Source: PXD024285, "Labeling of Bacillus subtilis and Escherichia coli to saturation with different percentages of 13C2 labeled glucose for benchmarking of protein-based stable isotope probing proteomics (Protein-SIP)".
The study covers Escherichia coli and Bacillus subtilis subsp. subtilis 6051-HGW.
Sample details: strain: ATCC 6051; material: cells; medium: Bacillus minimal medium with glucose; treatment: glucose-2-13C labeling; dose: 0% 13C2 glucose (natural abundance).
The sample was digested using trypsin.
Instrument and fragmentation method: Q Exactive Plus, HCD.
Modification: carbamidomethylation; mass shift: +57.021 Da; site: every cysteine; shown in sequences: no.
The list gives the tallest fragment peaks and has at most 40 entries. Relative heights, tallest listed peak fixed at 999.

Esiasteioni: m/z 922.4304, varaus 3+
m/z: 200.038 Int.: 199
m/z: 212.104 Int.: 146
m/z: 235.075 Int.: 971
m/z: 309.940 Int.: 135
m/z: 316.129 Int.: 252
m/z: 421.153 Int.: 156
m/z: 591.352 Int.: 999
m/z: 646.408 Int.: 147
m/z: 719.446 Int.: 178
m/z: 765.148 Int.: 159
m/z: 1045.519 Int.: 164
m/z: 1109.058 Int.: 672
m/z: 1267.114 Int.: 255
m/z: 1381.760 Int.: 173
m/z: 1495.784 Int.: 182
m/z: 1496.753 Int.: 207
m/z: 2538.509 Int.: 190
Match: SM[Oxidation]WEGASSEAFADQYEQLKPSFIK (prob. 60%)
Precursor neutral mass: 2764.269 Da
Annotation: 591.352 (y(5)+); 719.446 (y(6)+); 1495.784 (y(12)+); 235.075 (b(2)+); 421.153 (b(3)+); 316.129 (internal WE)